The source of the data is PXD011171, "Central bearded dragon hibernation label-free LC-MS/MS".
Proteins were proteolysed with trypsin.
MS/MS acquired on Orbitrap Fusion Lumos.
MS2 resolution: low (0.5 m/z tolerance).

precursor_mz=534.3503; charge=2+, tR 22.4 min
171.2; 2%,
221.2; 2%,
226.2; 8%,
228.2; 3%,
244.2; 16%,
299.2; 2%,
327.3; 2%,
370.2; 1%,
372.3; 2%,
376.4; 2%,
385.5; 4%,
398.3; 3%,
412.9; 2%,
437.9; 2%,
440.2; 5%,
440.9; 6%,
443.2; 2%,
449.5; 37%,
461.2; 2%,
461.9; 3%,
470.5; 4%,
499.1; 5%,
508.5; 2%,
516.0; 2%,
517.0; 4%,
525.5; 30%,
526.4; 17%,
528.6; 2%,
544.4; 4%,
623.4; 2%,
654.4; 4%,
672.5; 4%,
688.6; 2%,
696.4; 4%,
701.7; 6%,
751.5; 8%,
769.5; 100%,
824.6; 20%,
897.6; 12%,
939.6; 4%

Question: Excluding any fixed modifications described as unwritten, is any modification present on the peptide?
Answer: None to report.

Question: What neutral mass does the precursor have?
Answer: 1066.686 Da, i.e. (m/z − 1.00728) × 2.

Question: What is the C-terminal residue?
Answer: Residue: lysine (K).

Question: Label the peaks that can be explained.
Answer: 171.2 (b2); 226.2 (y2-H2O); 244.2 (y2); 299.2 (b3); 372.3 (y3); 385.5 (y7 2+); 449.5 (y8 2+); 499.1 (y9 2+); 525.5 (precursor-H2O 2+); 544.4 (y5); 654.4 (y6-H2O); 672.5 (y6); 696.4 (b7); 751.5 (y7-H2O); 769.5 (y7); 824.6 (b8); 897.6 (y8)

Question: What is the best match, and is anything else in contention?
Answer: AVKPKTAKPK 99%

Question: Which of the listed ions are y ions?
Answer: y2, y3, y5, y6, y7, y8 and y9.

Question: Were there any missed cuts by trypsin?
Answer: 1 found, after K5.

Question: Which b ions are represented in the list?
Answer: b2, b3, b7 and b8.